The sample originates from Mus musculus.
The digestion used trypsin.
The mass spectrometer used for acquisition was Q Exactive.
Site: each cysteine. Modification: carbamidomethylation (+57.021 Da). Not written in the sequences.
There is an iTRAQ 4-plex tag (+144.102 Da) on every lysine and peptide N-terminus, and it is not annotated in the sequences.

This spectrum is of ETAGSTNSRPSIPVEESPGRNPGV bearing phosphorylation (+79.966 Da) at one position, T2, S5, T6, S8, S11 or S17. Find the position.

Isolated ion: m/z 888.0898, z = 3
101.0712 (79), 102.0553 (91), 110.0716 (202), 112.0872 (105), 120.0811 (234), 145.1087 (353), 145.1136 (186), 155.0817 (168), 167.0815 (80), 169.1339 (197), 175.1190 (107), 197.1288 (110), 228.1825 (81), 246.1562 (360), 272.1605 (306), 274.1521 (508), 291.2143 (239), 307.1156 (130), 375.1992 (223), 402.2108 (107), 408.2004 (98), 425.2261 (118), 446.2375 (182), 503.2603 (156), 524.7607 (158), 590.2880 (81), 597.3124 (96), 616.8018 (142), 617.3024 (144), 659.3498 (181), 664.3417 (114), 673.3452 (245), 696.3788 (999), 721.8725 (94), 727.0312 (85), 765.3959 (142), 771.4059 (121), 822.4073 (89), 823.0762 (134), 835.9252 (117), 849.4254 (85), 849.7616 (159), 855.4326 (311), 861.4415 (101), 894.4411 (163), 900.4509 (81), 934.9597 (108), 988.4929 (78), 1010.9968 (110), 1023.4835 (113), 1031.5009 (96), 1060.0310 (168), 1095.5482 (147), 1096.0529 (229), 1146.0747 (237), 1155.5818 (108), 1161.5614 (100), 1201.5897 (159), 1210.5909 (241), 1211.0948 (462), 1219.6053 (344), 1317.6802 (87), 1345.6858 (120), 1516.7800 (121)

Site assignment: S17 (ETAGSTNSRPSIPVEES(ph)PGRNPGV). For b11²⁺ at 616.8018, b12²⁺ at 673.3452 and b14²⁺ at 771.4059, S17 gives a match and placement on S11 gives none. Ion evidence (b9²⁺ at 524.7607, b11²⁺ at 616.8018 and b12²⁺ at 673.3452) fits S17, not S8. The evidence from b9²⁺ at 524.7607, b11²⁺ at 616.8018 and b12²⁺ at 673.3452 fits S17 and not T6.

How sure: secure, 99%
Assignments: Imm-E 102.0553, Imm-R-NH3 112.0872, tag ion 145.1087, PG internal 155.0817, PV-CO internal 169.1339, PV internal 197.1288, a1 246.1562, y3 272.1605, b1 274.1521, b2 375.1992, PGRN internal 425.2261, b3 446.2375, b4 503.2603, b9²⁺ 524.7607, b5 590.2880, b11²⁺ 616.8018, b11²⁺ isotope 617.3024, b12-H2O²⁺ 664.3417, b12²⁺ 673.3452, y7 696.3788, b13²⁺ 721.8725, y8-H3PO4 765.3959, b14²⁺ 771.4059, b15²⁺ 835.9252, precursor-H3PO4³⁺ 855.4326, y9-H3PO4 894.4411, b16²⁺ 900.4509, b17-H3PO4²⁺ 934.9597, y10-H3PO4 1023.4835, y21-H3PO4²⁺ 1060.0310, y22-H3PO4²⁺ 1095.5482, y22-H3PO4²⁺ isotope 1096.0529, y23-H3PO4²⁺ 1146.0747, y12-H3PO4 1219.6053, a12 1317.6802, b12 1345.6858, y15-H3PO4 1516.7800